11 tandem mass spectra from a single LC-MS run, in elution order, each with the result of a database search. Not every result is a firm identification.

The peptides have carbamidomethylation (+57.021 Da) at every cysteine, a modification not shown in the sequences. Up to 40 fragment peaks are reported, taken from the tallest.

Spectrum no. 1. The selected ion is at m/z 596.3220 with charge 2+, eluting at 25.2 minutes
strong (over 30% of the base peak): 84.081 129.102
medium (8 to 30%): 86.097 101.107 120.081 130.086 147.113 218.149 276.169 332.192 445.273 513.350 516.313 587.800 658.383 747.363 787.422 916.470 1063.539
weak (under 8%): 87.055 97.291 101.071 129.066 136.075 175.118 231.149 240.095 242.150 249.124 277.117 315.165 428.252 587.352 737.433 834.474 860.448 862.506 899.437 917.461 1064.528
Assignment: KFEEAAALNAK
Confidence: 99%
Peak assignments:
ion	m/z
imm. K-NH3	84.081
imm. L/I	86.097
imm. N	87.055
a1	101.107
imm. F	120.081
y1-H2O	129.102
y1-NH3	130.086
y1	147.113
y2	218.149
int FE-CO	249.124
b2	276.169
int FE	277.117
y3-NH3	315.165
y3	332.192
y4-NH3	428.252
y4	445.273
y5	516.313
y6	587.352
precursor-NH3^2+	587.800
y7	658.383
b7	747.363
y8	787.422
b8	860.448
y9-NH3	899.437
y9	916.470
y10	1063.539

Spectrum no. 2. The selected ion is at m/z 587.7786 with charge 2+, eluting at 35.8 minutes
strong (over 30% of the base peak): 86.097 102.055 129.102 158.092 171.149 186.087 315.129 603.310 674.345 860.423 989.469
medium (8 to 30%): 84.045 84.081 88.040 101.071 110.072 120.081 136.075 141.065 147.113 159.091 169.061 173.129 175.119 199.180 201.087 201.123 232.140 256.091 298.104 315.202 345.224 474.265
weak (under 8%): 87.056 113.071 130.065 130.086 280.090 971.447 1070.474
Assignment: NAEWAEEIGR
Confidence: 99%
Peak assignments:
ion	m/z
imm. E-H2O	84.045
imm. L/I	86.097
a1	87.056
imm. E	102.055
a2	158.092
imm. W	159.091
b2-NH3	169.061
y1	175.119
b2	186.087
int AE	201.087
y2	232.140
b3-NH3	298.104
b3	315.129
y3	345.224
y4	474.265
y5	603.310
y6	674.345
y7	860.423
y8-H2O	971.447
y8	989.469

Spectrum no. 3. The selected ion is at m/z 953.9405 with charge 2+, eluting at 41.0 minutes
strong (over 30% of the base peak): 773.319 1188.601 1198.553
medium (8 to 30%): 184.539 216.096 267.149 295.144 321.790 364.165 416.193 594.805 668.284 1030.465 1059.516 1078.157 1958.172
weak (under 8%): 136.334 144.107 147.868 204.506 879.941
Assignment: FFSAGAQPAGSLPNMSTHS
Confidence: 60%
Peak assignments:
ion	m/z
int SAG	216.096
a2	267.149
b2	295.144
b3-H2O	364.165
int PNMSTH	668.284
y7	773.319
y10	1030.465
y12	1198.553

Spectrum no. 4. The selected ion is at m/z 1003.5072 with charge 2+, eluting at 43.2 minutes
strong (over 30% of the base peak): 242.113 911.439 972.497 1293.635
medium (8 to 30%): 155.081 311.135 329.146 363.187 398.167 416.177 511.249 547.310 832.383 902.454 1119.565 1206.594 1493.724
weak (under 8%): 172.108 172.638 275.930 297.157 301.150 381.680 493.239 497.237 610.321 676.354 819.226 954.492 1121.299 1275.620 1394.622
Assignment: ALPGSSSISSFPAQEALSEK
Confidence: 90%
Peak assignments:
ion	m/z
int PG	155.081
int PGS	242.113
int PAQ	297.157
int AQE-H2O	311.135
int AQE	329.146
y3	363.187
int PGSSS	416.177
int PAQEA	497.237
y5	547.310
int PAQEAL	610.321
y6	676.354
y18-H2O^2+	902.454
y18^2+	911.439
y9-H2O	954.492
y9	972.497
y10	1119.565
y11	1206.594
y12-H2O	1275.620
y12	1293.635
y14	1493.724

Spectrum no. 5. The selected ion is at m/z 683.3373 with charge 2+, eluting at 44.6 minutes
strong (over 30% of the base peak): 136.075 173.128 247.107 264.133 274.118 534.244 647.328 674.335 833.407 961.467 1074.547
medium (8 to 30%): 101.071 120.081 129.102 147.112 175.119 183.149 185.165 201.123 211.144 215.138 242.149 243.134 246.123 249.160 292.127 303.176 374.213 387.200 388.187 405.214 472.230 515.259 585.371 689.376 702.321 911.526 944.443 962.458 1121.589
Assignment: QYLQWLCAQR
Confidence: 99%
Peak assignments:
ion	m/z
a1	101.071
imm. Y	136.075
y1	175.119
int LQ	242.149
a2	264.133
b2-H2O	274.118
b2	292.127
y2	303.176
y3	374.213
b3-H2O	387.200
b3-NH3	388.187
b3	405.214
b4-H2O	515.259
y4	534.244
y5	647.328
precursor-H2O^2+	674.335
b5-NH3	702.321
y6	833.407
y7-NH3	944.443
y7	961.467
y8	1074.547

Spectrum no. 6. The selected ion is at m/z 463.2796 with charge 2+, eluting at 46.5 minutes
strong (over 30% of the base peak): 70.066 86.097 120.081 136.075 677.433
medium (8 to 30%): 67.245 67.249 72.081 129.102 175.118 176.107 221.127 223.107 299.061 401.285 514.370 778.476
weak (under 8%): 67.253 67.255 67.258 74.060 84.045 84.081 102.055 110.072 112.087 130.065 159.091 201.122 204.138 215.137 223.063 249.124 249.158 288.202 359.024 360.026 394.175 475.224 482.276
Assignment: FTYLLLR
Confidence: 99%
Peak assignments:
ion	m/z
imm. T	74.060
imm. L/I	86.097
imm. R-NH3	112.087
imm. F	120.081
imm. Y	136.075
y1	175.118
a2	221.127
b2	249.124
y2	288.202
b3-H2O	394.175
y3	401.285
y4	514.370
y5	677.433
y6	778.476

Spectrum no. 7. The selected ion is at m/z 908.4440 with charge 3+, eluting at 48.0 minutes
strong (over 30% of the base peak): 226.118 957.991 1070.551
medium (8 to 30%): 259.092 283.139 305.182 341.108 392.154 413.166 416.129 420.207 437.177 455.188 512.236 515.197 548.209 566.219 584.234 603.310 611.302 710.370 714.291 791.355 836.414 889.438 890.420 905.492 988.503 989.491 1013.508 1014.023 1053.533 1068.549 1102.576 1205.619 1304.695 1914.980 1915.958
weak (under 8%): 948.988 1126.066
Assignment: EGDGPQPQPGEEVVVHYTGTLLDGTK
Confidence: 90%
Peak assignments:
ion	m/z
int PQ	226.118
int EE	259.092
int GPQ	283.139
y3	305.182
b4-H2O	341.108
int PGEE	413.166
y4	420.207
int PGEEV	512.236
b6-H2O	566.219
b6	584.234
y11^2+	603.310
int PGEEVV	611.302
y9	905.492
y18-H2O^2+	948.988
y18^2+	957.991
y19-NH3^2+	1013.508
y10	1068.549
y20^2+	1070.551
y21-NH3^2+	1126.066
y11	1205.619
y12	1304.695
y18	1914.980

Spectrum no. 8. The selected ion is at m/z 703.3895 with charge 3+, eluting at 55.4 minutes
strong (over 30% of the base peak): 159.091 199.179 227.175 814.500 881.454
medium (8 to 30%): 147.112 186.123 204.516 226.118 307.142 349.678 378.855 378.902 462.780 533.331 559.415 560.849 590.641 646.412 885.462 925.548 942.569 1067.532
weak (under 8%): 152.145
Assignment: GKPQPPFEWVQPALTTLAK
Confidence: 90%
Peak assignments:
ion	m/z
y1	147.112
imm. W	159.091
b2	186.123
int PQ	226.118
y9-H2O^2+	462.780
y5	533.331
y6	646.412
y8	814.500
b8	881.454
y9-NH3	925.548
y9	942.569
b9	1067.532

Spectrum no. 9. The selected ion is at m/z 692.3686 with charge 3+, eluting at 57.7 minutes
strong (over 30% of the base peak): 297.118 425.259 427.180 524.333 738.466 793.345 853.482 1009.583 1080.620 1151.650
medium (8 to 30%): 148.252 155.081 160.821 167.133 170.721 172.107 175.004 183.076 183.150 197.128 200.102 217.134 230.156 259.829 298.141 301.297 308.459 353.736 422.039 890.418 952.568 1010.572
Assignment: QANAPAEEIAAGVDTLVHLR
Confidence: 90%
Peak assignments:
ion	m/z
a2	172.107
b2-NH3	183.076
b2	200.102
b3-NH3	297.118
int PAE	298.141
y3	425.259
y4	524.333
y6	738.466
b8-H2O	793.345
y7	853.482
y8	952.568
y9	1009.583
y10	1080.620
y11	1151.650

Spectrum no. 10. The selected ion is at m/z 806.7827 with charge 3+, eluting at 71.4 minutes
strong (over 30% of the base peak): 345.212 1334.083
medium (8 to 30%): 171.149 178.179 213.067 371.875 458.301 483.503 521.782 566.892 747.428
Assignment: GLNASLPASLVDVYATVFAALPTK
Confidence: 60%
Peak assignments:
ion	m/z
y3	345.212
y4	458.301
y7	747.428

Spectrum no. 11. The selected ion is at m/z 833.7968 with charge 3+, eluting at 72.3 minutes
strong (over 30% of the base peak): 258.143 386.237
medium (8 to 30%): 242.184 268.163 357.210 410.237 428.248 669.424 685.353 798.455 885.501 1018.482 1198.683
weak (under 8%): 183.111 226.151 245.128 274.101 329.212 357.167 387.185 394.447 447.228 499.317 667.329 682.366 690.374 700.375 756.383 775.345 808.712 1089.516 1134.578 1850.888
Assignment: ATLAAGEAAFDALVTLVSEGIIKPAA
Confidence: 90%
Peak assignments:
ion	m/z
int IK	242.184
y3	258.143
b3-H2O	268.163
int SEG	274.101
b4	357.210
y4	386.237
int SEGI	387.185
b5-H2O	410.237
b5	428.248
y5	499.317
b8-H2O	667.329
y7	669.424
b8	685.353
b9	756.383
y8	798.455
y9	885.501
b11	1018.482
b12	1089.516
y12	1198.683

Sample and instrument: Material from Toxoplasma gondii GT1 was analysed. RON4 immunoprecipitate run into SDS-PAGE gel, in-gel trypsin digestion, nanoLC (Easy nLC 1000, C18) on Q Exactive Plus Orbitrap. The peptides result from digestion with trypsin. The experiment used Q Exactive Plus as its mass spectrometer.